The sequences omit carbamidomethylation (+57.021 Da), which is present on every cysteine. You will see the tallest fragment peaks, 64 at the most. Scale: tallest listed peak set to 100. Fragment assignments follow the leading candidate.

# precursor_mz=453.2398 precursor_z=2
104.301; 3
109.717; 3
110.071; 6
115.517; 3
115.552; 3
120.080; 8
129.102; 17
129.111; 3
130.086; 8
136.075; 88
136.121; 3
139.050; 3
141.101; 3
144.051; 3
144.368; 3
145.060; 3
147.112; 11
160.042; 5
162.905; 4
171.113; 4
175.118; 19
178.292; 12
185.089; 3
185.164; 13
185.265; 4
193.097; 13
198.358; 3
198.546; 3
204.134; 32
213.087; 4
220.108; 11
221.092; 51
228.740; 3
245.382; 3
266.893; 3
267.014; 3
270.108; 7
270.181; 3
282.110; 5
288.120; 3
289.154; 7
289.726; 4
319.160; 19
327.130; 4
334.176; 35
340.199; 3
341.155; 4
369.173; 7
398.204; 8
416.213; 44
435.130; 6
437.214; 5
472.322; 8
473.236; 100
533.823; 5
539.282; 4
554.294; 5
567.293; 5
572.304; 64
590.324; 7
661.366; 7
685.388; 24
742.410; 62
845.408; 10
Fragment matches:
* 147.112 = y_1
* 572.304 = y_5
* 685.388 = y_6
* 221.092 = b_2
* 334.176 = b_3
* 129.102 = y_1-H2O
* 130.086 = y_1-NH3
* 554.294 = y_5-H2O
* 416.213 = y_7-NH3++
* 193.097 = a_2
* 136.075 = imm(Y)
Candidate: GYLAQPEK - moderate
Measured neutral mass: 904.465 Da

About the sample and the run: The biological source of the sample is Mus musculus. Experimental condition: strain: GC-1 spermatogonial cell line; material: cell lysate; extract: anti-Flag immunoprecipitation, in-gel digest. Digested with trypsin. Instrument | Orbitrap Fusion Lumos. The software merged each recognised isotope cluster into one peak at charge 1.